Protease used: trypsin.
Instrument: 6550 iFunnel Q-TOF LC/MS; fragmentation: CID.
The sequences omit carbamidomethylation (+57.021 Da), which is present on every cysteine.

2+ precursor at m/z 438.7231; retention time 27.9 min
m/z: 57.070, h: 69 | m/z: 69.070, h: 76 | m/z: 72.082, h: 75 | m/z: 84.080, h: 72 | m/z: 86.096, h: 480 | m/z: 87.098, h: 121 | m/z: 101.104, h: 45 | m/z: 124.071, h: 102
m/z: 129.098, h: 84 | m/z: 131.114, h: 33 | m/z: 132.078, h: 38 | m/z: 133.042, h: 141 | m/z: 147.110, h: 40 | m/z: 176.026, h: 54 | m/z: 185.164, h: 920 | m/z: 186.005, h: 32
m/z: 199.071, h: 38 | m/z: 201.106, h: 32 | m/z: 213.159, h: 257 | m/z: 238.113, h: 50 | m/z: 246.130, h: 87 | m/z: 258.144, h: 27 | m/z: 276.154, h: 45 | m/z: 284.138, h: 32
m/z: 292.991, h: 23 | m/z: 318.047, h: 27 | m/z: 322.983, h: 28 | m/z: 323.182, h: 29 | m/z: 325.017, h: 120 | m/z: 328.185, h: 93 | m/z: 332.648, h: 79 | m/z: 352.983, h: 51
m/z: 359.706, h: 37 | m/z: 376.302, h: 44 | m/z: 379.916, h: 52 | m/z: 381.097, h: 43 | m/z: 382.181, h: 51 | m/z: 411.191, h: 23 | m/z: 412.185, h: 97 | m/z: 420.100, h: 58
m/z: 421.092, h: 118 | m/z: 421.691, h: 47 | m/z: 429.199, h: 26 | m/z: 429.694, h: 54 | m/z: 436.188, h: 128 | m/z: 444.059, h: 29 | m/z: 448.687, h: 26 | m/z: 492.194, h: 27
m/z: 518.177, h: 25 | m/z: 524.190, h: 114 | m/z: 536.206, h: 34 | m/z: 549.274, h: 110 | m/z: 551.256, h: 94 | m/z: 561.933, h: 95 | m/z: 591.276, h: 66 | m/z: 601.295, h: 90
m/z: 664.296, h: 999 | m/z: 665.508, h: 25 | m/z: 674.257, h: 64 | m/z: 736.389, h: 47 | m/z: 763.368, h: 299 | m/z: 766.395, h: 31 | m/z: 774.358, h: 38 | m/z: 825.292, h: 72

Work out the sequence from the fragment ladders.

The precursor's neutral mass is 875.432 Da, given m/z 438.7231 and charge 2+.

The y-ion series, read from the C-terminus, with a start of 19.018 (water plus a proton):
y1 147.110: +128.092 = K
y2 276.154: +129.044 = E
y3 436.188: +160.034 = C(+57.02)
y4 549.274: +113.086 = L/I
y5 664.296: +115.022 = D
y6 763.368: +99.072 = V
Subtract the last y ion from the whole peptide (MH+): 113.07 = L/I

We read the b series from the N-terminus, starting from a proton (1.007):
b2 213.159: +212.152 = a mass that would fit L/I + V
b3 328.185: +115.026 = D
b5 601.295: +273.110 = a mass that would fit C(+57.02) + L/I, or S + W
From the final b ion to the whole peptide (MH+ minus water): 257.13 = a mass that would fit A + W, or E + K, or R + T

The matching sequence is IVDLCEK, which has a calculated mass of 875.442 Da. The mass differences alone cannot distinguish L from I.

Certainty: 0.90
Fragment ions:
147.11  y1
276.15  y2
436.19  y3
549.27  y4
664.30  y5
332.65  y5++
763.37  y6
382.18  y6++
213.16  b2
328.19  b3
601.30  b5
258.14  y2-H2O
185.16  a2
72.08  imm. V
84.08  imm. K-NH3
86.10  imm. L/I
133.04  imm. C(cam)